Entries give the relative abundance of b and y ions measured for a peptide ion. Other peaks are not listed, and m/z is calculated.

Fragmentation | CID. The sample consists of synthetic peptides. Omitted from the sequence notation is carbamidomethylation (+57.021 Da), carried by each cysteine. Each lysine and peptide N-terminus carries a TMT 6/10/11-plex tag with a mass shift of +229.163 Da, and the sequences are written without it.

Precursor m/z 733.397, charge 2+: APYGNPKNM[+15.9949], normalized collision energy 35
* 301.21 -> 929 b1
* 367.71 -> 30 y4(2+)
* 398.26 -> 30 b2
* 534.77 -> 40 y7(2+)
* 561.32 -> 110 b3
* 583.30 -> 659 y8(2+)
* 593.85 -> 380 b7(2+)
* 618.34 -> 110 b4
* 637.35 -> 290 y3
* 650.87 -> 729 b8(2+)
* 734.41 -> 30 y4
* 829.44 -> 20 b6
* 848.45 -> 60 y5
* 905.47 -> 140 y6
* 1068.53 -> 40 y7
* 1165.59 -> 999 y8
* 1186.70 -> 20 b7

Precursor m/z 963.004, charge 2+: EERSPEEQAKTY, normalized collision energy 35
* 359.21 -> 50 b1
* 488.26 -> 60 b2
* 543.77 -> 10 b7(2+)
* 607.80 -> 10 b8(2+)
* 640.39 -> 100 y3
* 641.33 -> 30 y9(2+)
* 643.31 -> 50 b9(2+)
* 644.36 -> 110 b3
* 711.42 -> 110 y4
* 719.38 -> 350 y10(2+)
* 731.39 -> 80 b4
* 783.90 -> 999 y11(2+)
* 821.94 -> 460 b10(2+)
* 828.44 -> 40 b5
* 839.48 -> 230 y5
* 872.47 -> 260 b11(2+)
* 957.48 -> 20 b6
* 968.53 -> 110 y6
* 1086.53 -> 240 b7
* 1097.57 -> 20 y7
* 1194.62 -> 230 y8
* 1214.59 -> 60 b8
* 1281.65 -> 200 y9
* 1285.62 -> 70 b9
* 1437.75 -> 50 y10
* 1566.80 -> 30 y11

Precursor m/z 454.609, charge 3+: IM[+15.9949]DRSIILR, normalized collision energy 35
* 175.12 -> 125 y1
* 379.26 -> 999 y6(2+)
* 401.29 -> 125 y3
* 537.81 -> 375 b7(2+)
* 594.35 -> 375 b8(2+)
* 601.40 -> 250 y5
* 605.32 -> 125 b3

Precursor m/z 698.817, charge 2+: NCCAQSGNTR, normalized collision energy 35
* 276.17 -> 55 y2
* 344.21 -> 347 b1
* 367.18 -> 14 y7(2+)
* 390.21 -> 55 y3
* 447.23 -> 180 y4
* 504.24 -> 194 b2
* 527.21 -> 28 y9(2+)
* 534.26 -> 333 y5
* 662.32 -> 375 y6
* 664.27 -> 597 b3
* 733.36 -> 250 y7
* 735.31 -> 472 b4
* 863.37 -> 999 b5
* 893.39 -> 402 y8
* 950.40 -> 416 b6
* 1007.42 -> 264 b7
* 1053.42 -> 555 y9
* 1121.47 -> 305 b8
* 1222.51 -> 305 b9

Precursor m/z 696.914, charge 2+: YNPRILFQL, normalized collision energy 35
* 260.16 -> 10 y2
* 380.72 -> 90 b4(2+)
* 393.23 -> 90 b1
* 407.23 -> 20 y3
* 437.26 -> 40 b5(2+)
* 493.80 -> 70 b6(2+)
* 507.28 -> 190 b2
* 567.34 -> 170 b7(2+)
* 604.33 -> 20 b3
* 631.37 -> 999 b8(2+)
* 633.40 -> 30 y5
* 760.43 -> 20 b4
* 789.50 -> 10 y6
* 873.51 -> 10 b5
* 886.55 -> 160 y7
* 986.60 -> 40 b6
* 1000.59 -> 150 y8
* 1133.67 -> 60 b7

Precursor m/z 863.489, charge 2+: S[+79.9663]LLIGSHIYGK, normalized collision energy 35
* 376.28 -> 130 y1
* 397.17 -> 80 b1
* 433.30 -> 220 y2
* 495.78 -> 10 y7(2+)
* 510.25 -> 20 b2
* 552.32 -> 20 y8(2+)
* 596.36 -> 480 y3
* 623.34 -> 220 b3
* 665.41 -> 40 y10(2+)
* 675.85 -> 190 b10(2+)
* 709.44 -> 260 y4
* 736.42 -> 609 b4
* 793.44 -> 110 b5
* 846.50 -> 310 y5
* 880.47 -> 10 b6
* 933.54 -> 150 y6
* 990.56 -> 999 y7
* 1017.53 -> 40 b7
* 1103.64 -> 400 y8
* 1130.62 -> 120 b8
* 1216.73 -> 200 y9
* 1293.68 -> 70 b9
* 1329.81 -> 160 y10
* 1350.70 -> 70 b10

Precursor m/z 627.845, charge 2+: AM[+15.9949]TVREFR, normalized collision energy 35
* 301.21 -> 40 b1
* 304.17 -> 20 y4(2+)
* 322.19 -> 999 y2
* 353.70 -> 10 y5(2+)
* 402.73 -> 20 b5(2+)
* 448.24 -> 20 b2
* 451.23 -> 50 y3
* 467.25 -> 40 b6(2+)
* 540.79 -> 90 b7(2+)
* 549.29 -> 899 b3
* 607.33 -> 230 y4
* 648.36 -> 20 b4
* 706.40 -> 20 y5
* 804.46 -> 50 b5
* 807.45 -> 20 y6
* 933.50 -> 679 b6
* 954.48 -> 10 y7
* 1080.57 -> 80 b7

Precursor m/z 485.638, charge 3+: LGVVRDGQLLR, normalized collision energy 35
* 175.12 -> 176 y1
* 288.20 -> 59 y2
* 343.25 -> 323 b1
* 377.76 -> 118 b5(2+)
* 400.28 -> 264 b2
* 401.29 -> 147 y3
* 429.25 -> 529 y7(2+)
* 435.27 -> 323 b6(2+)
* 463.78 -> 353 b7(2+)
* 499.34 -> 353 b3
* 527.81 -> 323 b8(2+)
* 528.32 -> 264 y9(2+)
* 529.35 -> 88 y4
* 556.83 -> 176 y10(2+)
* 584.36 -> 999 b9(2+)
* 586.37 -> 411 y5
* 598.41 -> 264 b4
* 640.90 -> 911 b10(2+)
* 701.39 -> 264 y6

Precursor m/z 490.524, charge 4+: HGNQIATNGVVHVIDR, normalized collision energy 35
* 175.12 -> 20 y1
* 269.65 -> 60 b3(2+)
* 320.18 -> 80 y5(2+)
* 333.68 -> 430 b4(2+)
* 367.23 -> 140 b1
* 369.72 -> 40 y6(2+)
* 370.54 -> 20 y10(3+)
* 390.22 -> 200 b5(2+)
* 394.22 -> 10 y11(3+)
* 403.23 -> 40 y3
* 424.25 -> 10 b2
* 425.74 -> 130 b6(2+)
* 431.91 -> 20 y12(3+)
* 447.76 -> 40 y8(2+)
* 474.60 -> 50 y13(3+)
* 476.26 -> 20 b7(2+)
* 502.30 -> 40 y4
* 504.78 -> 70 y9(2+)
* 519.62 -> 10 b13(3+)
* 533.29 -> 10 b8(2+)
* 538.29 -> 70 b3
* 555.31 -> 130 y10(2+)
* 557.32 -> 20 b14(3+)
* 561.80 -> 40 b9(2+)
* 590.83 -> 999 y11(2+)
* 595.66 -> 50 b15(3+)
* 611.33 -> 50 b10(2+)
* 639.36 -> 70 y5
* 647.37 -> 240 y12(2+)
* 660.86 -> 20 b11(2+)
* 666.35 -> 70 b4
* 711.40 -> 30 y13(2+)
* 738.43 -> 50 y6
* 779.44 -> 20 b5

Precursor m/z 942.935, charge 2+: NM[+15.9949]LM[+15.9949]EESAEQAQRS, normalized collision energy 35
* 344.21 -> 40 b1
* 390.21 -> 10 y3
* 461.25 -> 30 y4
* 491.25 -> 30 b2
* 589.31 -> 170 y5
* 604.33 -> 50 b3
* 718.35 -> 40 y6
* 751.37 -> 30 b4
* 789.38 -> 50 y7
* 876.42 -> 240 y8
* 890.41 -> 999 b13(2+)
* 1005.46 -> 140 y9
* 1009.45 -> 100 b6
* 1096.49 -> 20 b7
* 1134.50 -> 40 y10
* 1167.52 -> 30 b8
* 1281.54 -> 40 y11
* 1296.56 -> 120 b9
* 1394.62 -> 40 y12
* 1424.62 -> 30 b10
* 1495.66 -> 30 b11
* 1541.66 -> 20 y13
* 1623.72 -> 20 b12